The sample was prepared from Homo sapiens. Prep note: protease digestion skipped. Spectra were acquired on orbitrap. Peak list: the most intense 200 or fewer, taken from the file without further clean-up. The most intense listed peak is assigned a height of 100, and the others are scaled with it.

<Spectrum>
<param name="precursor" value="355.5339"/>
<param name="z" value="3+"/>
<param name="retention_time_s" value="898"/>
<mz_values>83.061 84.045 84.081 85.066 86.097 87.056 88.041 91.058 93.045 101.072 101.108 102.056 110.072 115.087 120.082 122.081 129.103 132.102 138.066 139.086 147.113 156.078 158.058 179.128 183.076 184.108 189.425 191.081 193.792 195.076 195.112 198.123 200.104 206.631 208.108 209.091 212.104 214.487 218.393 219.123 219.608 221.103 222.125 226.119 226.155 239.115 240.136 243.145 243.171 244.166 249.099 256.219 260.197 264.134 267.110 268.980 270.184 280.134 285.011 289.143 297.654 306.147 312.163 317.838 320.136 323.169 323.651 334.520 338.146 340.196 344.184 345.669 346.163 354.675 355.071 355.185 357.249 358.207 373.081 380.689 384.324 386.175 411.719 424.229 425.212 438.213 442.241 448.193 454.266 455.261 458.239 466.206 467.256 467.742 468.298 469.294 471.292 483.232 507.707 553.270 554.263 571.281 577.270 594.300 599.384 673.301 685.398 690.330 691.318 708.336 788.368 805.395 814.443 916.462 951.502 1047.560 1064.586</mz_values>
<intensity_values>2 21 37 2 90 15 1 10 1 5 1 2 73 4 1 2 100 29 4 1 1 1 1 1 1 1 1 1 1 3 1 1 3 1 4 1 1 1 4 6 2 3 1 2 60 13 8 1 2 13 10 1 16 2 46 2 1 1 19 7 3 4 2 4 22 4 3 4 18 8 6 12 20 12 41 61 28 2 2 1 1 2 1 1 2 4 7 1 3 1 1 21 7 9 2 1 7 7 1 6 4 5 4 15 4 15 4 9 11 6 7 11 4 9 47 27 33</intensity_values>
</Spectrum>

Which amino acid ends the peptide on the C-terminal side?
L/I = leucine or isoleucine.

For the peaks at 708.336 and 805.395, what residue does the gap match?
Difference 97.059, in line with proline (P) (residue mass 97.053).

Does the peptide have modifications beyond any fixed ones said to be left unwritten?
Negative.

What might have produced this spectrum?
HEAQKNPKI
Match probability: 99%

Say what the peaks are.
132.102,y1 +I
260.197,y2 +K
357.249,y3 +P
179.128,y3^2
471.292,y4 +N
599.384,y5 +K
267.110,b2 +HE
338.146,b3 +A
466.206,b4 +Q
594.300,b5 +K
297.654,b5^2
708.336,b6 +N
805.395,b7 +P
243.171,y2-NH3
454.266,y4-NH3
455.261,y8-H2O^2
249.099,b2-H2O
320.136,b3-H2O
448.193,b4-H2O
577.270,b5-NH3
289.143,b5-NH3^2
690.330,b6-H2O
691.318,b6-NH3
345.669,b6-H2O^2
346.163,b6-NH3^2
788.368,b7-NH3
916.462,b8-NH3
458.239,b8-H2O^2
239.115,a2
438.213,a4
1064.586,parent
184.108,int NP-CO
200.104,int AQ
212.104,int NP
226.155,int PK
243.145,int KN
340.196,int KNP
442.241,int AQKN
84.045,imm. E-H2O
84.081,imm. K-NH3
86.097,imm. L/I
87.056,imm. N
101.072,imm. Q
101.108,imm. K
102.056,imm. E
110.072,imm. H

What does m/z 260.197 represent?
m/z 260.197 represents y2, namely the last 2 residues (KI), charge 1+.

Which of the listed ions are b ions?
b2, b3, b4, b5, b6 and b7.